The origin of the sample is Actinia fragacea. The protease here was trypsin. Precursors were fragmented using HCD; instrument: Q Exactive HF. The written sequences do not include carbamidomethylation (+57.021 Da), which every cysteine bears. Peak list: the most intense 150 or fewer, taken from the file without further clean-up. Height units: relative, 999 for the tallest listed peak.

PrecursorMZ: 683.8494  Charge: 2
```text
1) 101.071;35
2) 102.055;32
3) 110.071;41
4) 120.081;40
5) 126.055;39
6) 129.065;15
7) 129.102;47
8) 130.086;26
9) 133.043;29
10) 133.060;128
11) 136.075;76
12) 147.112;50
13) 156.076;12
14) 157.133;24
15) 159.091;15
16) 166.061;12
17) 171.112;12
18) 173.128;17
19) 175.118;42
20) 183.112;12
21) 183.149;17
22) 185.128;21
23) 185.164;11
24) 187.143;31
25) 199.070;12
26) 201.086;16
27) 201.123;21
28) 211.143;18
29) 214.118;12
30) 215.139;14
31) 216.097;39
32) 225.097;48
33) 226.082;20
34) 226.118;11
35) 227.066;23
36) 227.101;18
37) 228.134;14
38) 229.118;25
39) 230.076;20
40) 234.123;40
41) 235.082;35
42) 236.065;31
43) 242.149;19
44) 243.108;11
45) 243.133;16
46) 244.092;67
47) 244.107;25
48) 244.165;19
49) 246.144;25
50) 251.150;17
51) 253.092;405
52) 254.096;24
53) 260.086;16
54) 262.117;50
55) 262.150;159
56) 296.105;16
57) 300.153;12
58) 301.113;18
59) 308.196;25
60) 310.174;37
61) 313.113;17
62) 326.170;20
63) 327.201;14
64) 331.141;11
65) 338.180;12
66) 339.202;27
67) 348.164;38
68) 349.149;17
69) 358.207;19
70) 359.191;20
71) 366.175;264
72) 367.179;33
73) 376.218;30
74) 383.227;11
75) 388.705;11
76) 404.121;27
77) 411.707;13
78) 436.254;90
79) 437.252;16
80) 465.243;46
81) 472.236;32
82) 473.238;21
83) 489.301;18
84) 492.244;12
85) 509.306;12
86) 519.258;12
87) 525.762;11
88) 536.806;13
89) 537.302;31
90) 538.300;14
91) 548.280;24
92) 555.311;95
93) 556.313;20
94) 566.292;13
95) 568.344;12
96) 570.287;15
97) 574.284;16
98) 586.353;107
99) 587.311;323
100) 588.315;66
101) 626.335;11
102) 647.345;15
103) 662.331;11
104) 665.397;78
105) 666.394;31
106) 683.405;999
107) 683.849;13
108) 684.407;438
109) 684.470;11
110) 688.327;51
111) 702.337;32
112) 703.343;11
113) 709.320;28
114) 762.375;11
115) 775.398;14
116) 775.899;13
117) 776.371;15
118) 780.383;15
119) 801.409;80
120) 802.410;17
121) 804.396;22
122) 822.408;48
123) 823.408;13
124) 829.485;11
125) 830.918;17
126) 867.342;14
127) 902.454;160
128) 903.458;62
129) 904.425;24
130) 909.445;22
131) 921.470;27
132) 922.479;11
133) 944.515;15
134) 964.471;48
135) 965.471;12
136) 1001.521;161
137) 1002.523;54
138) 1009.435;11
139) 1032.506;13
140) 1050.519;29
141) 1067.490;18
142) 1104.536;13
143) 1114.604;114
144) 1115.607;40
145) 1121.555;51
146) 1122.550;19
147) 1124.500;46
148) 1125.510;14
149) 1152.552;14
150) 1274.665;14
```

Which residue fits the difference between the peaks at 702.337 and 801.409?
Delta = 99.072; match: valine (V) (residue mass 99.068).

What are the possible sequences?
DHLVTVDPLDSR [0.99]

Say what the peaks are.
- immonium H, 110.071
- internal-VT-CO, 173.128
- y1, 175.118
- internal-VT-H2O, 183.112
- internal-PL-CO, 183.149
- internal-VT, 201.123
- internal-PL, 211.143
- a2, 225.097
- internal-LD, 229.118
- b2-H2O, 235.082
- internal-HL, 251.150
- b2, 253.092
- b2+i, 254.096
- y2, 262.150
- internal-DPL, 326.170
- a3, 338.180
- b3-H2O, 348.164
- b3, 366.175
- b3+i, 367.179
- a4, 437.252
- b4, 465.243
- a5, 538.300
- b5-H2O, 548.280
- b5, 566.292
- y5-NH3, 570.287
- y5, 587.311
- y5+i, 588.315
- y11^2, 626.335
- b6-H2O, 647.345
- p^2, 683.849
- y6, 702.337
- y6+i, 703.343
- b7-H2O, 762.375
- b7, 780.383
- y7, 801.409
- y7+i, 802.410
- y8, 902.454
- y8+i, 903.458
- y9, 1001.521
- y9+i, 1002.523
- y10, 1114.604
- y10+i, 1115.607

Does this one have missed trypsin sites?
There are none.

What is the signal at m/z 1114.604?
Ion: y10. m/z: 1114.604. Corresponds to the last 10 residues (LVTVDPLDSR), charge 1+.

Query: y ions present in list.
y1, y2, y5, y6, y7, y8, y9, y10 and y11.